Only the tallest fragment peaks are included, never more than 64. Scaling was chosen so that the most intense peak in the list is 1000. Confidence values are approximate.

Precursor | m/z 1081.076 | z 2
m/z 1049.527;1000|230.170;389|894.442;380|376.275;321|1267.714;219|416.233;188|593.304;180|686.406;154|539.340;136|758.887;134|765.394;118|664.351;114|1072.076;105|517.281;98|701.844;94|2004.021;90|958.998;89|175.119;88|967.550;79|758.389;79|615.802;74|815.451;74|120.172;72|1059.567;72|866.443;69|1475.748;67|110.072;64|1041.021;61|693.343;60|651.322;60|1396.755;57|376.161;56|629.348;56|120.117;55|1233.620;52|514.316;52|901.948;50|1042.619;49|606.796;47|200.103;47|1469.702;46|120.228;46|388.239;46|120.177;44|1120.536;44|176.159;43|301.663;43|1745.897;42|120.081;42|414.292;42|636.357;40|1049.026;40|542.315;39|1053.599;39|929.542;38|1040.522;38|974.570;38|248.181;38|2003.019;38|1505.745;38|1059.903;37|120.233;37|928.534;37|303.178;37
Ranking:
#1 [+229.1629]-GETFTEPELLEFYK[+229.1629] (99%)
Molecular formula: C96[13C]8H155N17[15N]2O30
Theoretical neutral mass: 2160.1396 Da
Explained intensity: 45%
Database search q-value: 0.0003
Precursor neutral mass: 2160.137 Da
Fragment matches: imm. F 120.081 | tag ion 230.170 | y1 376.275 | a2 388.239 | b2 416.233 | b3 517.281 | y2 539.340 | a4 636.357 | b4 664.351 | y3 686.406 | b5 765.394 | y4 815.451 | a6 866.443 | b6 894.442 | y5 928.534 | y5 isotope 929.542 | parent-18^2+ 1072.076 | b8 1120.536 | b9 1233.620 | y8 1267.714 | y9 1396.755 | b11 1475.748

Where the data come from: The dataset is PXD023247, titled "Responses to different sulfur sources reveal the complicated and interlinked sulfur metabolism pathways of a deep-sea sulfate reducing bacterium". The sample is from Oceanidesulfovibrio marinus. Experimental condition: run type: fraction series; strain: CS1; material: cells. Enzyme used for proteolysis: trypsin. The measurements used Q Exactive Plus as the mass spectrometer and HCD for fragmentation.